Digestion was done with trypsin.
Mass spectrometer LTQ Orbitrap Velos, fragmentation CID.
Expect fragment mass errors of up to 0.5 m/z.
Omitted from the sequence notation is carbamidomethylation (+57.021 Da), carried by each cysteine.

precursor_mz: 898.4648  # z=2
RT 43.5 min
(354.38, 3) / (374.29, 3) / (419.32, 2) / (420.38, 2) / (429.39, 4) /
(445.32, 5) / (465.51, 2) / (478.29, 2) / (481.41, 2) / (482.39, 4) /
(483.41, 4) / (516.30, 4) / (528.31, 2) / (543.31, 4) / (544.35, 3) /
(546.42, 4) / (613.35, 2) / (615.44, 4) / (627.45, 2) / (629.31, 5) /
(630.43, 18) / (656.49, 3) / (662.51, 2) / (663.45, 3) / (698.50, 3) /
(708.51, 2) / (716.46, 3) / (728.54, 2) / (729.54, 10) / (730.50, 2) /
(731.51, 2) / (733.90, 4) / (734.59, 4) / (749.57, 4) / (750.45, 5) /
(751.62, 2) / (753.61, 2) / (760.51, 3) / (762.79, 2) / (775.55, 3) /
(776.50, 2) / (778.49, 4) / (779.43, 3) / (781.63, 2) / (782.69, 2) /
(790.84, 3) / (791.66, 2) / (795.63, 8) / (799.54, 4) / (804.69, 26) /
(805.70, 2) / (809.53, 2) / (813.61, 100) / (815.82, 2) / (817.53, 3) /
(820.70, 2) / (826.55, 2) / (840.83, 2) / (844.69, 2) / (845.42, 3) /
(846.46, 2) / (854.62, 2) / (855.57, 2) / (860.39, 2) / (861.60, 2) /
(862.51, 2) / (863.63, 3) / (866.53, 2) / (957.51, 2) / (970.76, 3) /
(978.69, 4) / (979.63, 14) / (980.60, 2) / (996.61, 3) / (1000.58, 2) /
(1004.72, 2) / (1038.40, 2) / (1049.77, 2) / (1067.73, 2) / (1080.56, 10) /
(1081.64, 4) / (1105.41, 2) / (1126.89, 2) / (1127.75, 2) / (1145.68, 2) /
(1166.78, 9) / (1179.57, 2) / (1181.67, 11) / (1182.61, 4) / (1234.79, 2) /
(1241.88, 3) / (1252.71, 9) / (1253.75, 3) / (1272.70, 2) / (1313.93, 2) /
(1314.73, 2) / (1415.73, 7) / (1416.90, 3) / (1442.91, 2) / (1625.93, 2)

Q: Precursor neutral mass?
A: Evaluating 2 × (m/z − 1.00728) gives 1794.915 Da.

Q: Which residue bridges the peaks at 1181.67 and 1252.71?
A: Gap of 71.04 observed, consistent with residue mass 71.04 for alanine (A).

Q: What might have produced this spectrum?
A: AVPIYATTSYVFENSK[Label:13C(6)]
Confidence in the match: firm

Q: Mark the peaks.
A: 354.38 is y3+, 615.44 is b6+, 630.43 is y5+, 698.50 is b7-H2O+, 708.51 is y12++, 716.46 is b7+, 729.54 is y6+, 730.50 is y6+ iso1, 799.54 is b8-H2O+, 804.69 is y14-H2O++, 813.61 is y14++, 817.53 is b8+, 979.63 is y8+, 980.60 is y8+ iso1, 1080.56 is y9+, 1081.64 is y9+ iso1, 1166.78 is b11+, 1181.67 is y10+, 1182.61 is y10+ iso1, 1252.71 is y11+, 1253.75 is y11+ iso1, 1415.73 is y12+, 1416.90 is y12+ iso1, 1442.91 is b13+

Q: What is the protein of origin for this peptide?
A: Homocysteine/cysteine synthase (MET17, P06106), residues 26 to 41.